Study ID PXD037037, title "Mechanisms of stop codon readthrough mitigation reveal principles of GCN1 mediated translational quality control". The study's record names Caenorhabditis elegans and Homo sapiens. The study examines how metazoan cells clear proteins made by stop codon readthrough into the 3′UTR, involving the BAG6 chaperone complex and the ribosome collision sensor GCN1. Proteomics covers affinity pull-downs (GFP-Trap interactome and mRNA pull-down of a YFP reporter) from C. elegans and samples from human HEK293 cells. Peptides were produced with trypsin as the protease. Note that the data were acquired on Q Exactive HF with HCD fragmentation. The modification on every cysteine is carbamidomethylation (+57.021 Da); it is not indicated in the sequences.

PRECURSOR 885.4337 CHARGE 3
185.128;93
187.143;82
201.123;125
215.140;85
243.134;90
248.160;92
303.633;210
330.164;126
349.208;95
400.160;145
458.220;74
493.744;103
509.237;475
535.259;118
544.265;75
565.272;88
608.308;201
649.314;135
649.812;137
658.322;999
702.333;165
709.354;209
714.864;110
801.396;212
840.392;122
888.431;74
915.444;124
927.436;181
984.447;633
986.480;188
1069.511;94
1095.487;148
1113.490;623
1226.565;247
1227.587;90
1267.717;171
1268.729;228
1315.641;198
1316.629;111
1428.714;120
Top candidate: ALNEHHVNATLDLIEGSMTVCTTK
Est. probability: 0.99
Could also be: none in contention
Intensity explained: 86% | Bond coverage: 18 of 23 | Protein match: KRR1 small subunit processome component homolog (KRR1, Q13601) | Neutral mass: 2653.279 Da | Residues whose order the peaks leave open: A1-L2, N3-H5, L11-D12, T23-K24
Peaks accounted for: 658.322 [b12(2+)]; 984.447 [y9]; 1113.490 [y10]; 509.237 [y4]; 1226.565 [y11]; 801.396 [b7]; 709.354 [y6]; 608.308 [y5]; 1315.641 [b12]; 986.480 [b9]; 927.436 [y8]; 702.333 [b6]; 1095.487 [y10-H2O]; 649.812 [b12-NH3(2+)]; 649.314 [b12-H2O(2+)]; 330.164 [internal TLD]; 201.123 [internal TV]; 915.444 [b8]; 840.392 [y7]; 1428.714 [b13]; 535.259 [b10-H2O(2+)]; 714.864 [b13(2+)]; 493.744 [b9(2+)]; 349.208 [y3]; 1069.511 [b10-H2O]; 185.128 [b2]; 248.160 [y2]; 243.134 [internal IE]; 565.272 [b5]; 215.140 [internal TL]; 187.143 [internal TL-CO]; 544.265 [b10(2+)]; 458.220 [b8(2+)]